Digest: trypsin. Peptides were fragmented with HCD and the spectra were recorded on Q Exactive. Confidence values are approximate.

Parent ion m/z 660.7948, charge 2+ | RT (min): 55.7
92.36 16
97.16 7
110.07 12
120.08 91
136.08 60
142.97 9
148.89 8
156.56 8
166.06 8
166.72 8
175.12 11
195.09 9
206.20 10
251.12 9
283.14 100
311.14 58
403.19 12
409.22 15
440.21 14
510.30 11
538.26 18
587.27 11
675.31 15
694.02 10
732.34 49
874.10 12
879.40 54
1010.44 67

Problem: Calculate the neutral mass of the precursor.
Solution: M = (m/z − 1.00728) × 2 = 1319.575 Da.

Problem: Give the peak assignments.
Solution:
110.07: H immonium
120.08: F immonium
136.08: Y immonium
175.12: y1
195.09: int. GH
283.14: a2
311.14: b2
409.22: y3
440.21: y7 2+
538.26: y4
587.27: y9 2+
675.31: y5
732.34: y6
879.40: y7
1010.44: y8

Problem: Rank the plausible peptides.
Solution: FYMFGHEFSR - 0.99

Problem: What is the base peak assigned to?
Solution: The m/z 283.14 peak is a2, meaning the first 2 residues (FY), charge 1+, minus CO.

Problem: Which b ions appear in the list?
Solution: b2.

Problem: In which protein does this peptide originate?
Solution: Antichymotrypsin-1 (Q03383), residues 17 to 26 (other genes whose proteins hold it: 1).